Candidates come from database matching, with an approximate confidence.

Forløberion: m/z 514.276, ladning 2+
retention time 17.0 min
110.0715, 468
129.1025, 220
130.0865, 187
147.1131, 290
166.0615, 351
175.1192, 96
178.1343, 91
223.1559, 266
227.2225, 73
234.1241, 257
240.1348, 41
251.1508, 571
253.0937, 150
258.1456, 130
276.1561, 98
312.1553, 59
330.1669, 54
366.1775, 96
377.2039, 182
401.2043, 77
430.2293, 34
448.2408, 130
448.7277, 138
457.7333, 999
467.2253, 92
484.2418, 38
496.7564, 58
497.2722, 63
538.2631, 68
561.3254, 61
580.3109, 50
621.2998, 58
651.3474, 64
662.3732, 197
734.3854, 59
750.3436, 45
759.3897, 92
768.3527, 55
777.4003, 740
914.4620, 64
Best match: LHDTLATEK
Probability correct: 0.99
Mods: none
Bond coverage: 8 of 8
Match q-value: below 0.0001
Neutral mass: 1026.537 Da
Order taken from the database: none
Explained peaks: 147.11 [y1 +K] | 276.16 [y2 +E] | 377.20 [y3 +T] | 448.24 [y4 +A] | 561.33 [y5 +L] | 662.37 [y6 +T] | 777.40 [y7 +D] | 914.46 [y8 +H] | 457.73 [y8(2+)] | 251.15 [b2 +LH] | 366.18 [b3 +D] | 467.23 [b4 +T] | 580.31 [b5 +L] | 651.35 [b6 +A] | 129.10 [y1-18] | 130.09 [y1-17] | 258.15 [y2-18] | 430.23 [y4-18] | 759.39 [y7-18] | 448.73 [y8-18(2+)] | 734.39 [b7-18] | 223.16 [a2] | 253.09 [int(HD)] | 312.16 [int(DTL-18)] | 330.17 [int(DTL)] | 401.20 [int(DTLA)] | 110.07 [H immonium]

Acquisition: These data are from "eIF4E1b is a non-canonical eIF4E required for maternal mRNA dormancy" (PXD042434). Source species: Danio rerio. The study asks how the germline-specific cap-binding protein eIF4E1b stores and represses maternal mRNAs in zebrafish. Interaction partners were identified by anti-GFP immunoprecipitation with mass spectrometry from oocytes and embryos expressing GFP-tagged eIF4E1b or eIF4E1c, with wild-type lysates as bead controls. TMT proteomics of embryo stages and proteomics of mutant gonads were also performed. Enzyme used for proteolysis: trypsin. Acquired with HCD fragmentation.